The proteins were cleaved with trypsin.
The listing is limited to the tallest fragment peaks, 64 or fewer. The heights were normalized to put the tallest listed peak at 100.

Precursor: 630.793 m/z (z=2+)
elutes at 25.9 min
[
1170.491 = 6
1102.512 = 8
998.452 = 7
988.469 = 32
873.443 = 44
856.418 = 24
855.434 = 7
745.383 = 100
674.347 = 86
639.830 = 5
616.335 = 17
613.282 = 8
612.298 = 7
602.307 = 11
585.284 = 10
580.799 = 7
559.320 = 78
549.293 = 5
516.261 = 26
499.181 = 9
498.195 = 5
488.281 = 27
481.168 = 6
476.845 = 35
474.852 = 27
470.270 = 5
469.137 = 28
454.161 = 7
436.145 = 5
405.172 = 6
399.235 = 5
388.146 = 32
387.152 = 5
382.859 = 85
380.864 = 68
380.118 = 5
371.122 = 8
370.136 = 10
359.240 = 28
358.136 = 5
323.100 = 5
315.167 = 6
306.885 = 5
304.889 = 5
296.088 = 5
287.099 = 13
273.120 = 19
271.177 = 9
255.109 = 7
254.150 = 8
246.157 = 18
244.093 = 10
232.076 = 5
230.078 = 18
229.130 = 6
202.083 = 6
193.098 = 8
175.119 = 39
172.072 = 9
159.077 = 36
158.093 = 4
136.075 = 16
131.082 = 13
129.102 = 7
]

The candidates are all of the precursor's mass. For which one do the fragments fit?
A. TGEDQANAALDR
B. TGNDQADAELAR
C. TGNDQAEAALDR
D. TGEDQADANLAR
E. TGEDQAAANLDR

B, i.e. TGNDQADAELAR. Matched b and y ions stand at 3 for A, 13 for B, 9 for C, 5 for D and 3 for E.

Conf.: 0.99
Peak identities:
  131.08 a2+
  158.09 y1-NH3+
  159.08 b2+
  172.07 GN internal
  175.12 y1+
  202.08 ND-CO internal
  229.13 y2-NH3+
  230.08 ND internal
  244.09 DQ internal
  246.16 y2+
  255.11 b3-H2O+
  273.12 b3+
  287.10 GND internal
  358.14 NDQ internal
  359.24 y3+
  370.14 b4-H2O+
  371.12 b4-NH3+
  387.15 ADAE internal
  388.15 b4+
  470.27 y4-H2O+
  488.28 y4+
  498.20 b5-H2O+
  499.18 b5-NH3+
  559.32 y5+
  674.35 y6+
  745.38 y7+
  855.43 y8-H2O+
  856.42 y8-NH3+
  873.44 y8+
  988.47 y9+
  1102.51 y10+